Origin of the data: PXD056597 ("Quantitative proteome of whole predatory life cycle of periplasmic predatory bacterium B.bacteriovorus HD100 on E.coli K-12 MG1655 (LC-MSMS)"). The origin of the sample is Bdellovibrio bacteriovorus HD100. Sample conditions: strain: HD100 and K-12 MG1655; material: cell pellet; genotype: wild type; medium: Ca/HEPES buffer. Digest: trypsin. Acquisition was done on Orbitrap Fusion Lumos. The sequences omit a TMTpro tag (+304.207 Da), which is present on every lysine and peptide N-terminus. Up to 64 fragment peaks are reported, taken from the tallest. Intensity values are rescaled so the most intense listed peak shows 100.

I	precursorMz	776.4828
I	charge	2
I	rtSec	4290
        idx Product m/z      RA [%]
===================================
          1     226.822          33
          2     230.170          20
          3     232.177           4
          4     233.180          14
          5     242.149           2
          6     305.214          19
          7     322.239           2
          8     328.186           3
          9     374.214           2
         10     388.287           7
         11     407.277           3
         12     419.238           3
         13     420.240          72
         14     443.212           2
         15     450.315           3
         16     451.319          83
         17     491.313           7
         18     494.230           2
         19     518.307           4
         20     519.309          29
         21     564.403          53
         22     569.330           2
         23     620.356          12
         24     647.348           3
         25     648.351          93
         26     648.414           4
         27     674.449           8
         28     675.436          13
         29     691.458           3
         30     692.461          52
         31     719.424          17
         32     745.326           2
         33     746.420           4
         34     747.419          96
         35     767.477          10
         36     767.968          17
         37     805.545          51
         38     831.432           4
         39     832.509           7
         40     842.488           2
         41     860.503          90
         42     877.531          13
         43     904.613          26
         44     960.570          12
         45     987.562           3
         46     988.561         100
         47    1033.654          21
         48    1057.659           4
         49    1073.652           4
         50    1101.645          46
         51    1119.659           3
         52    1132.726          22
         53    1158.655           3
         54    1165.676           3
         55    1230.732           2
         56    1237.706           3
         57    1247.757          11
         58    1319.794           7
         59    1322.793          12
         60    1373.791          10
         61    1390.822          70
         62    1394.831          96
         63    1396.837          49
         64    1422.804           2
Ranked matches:
1) DVEVLQIK (confident)
Formula: C58[13C]14H124N12[15N]4O20; Theoretical neutral mass: 1550.9529 Da; Precursor mass error: -1.2 ppm; Share of listed intensity explained: 70%; From protein: Large ribosomal subunit protein uL10 (rplJ, Q6MJ05); Location: 109-116; Species: Bdellovibrio bacteriovorus
Peak assignments: [(988.561, "b6"), (747.419, "b4"), (648.351, "b3"), (860.503, "b5"), (451.319, "y1"), (420.240, "b1"), (564.403, "y2"), (692.461, "y3"), (805.545, "y4"), (1101.645, "b7"), (519.309, "b2"), (904.613, "y5"), (1132.726, "y7"), (1033.654, "y6"), (305.214, "whole tag"), (767.968, "prec-NH3++"), (719.424, "a4"), (675.436, "y3-NH3"), (960.570, "a6"), (620.356, "a3"), (767.477, "prec-H2O++"), (674.449, "y3-H2O"), (832.509, "a5"), (491.313, "a2"), (1073.652, "a7"), (328.186, "int(VEV)"), (242.149, "int(LQ)"), (842.488, "b5-H2O")]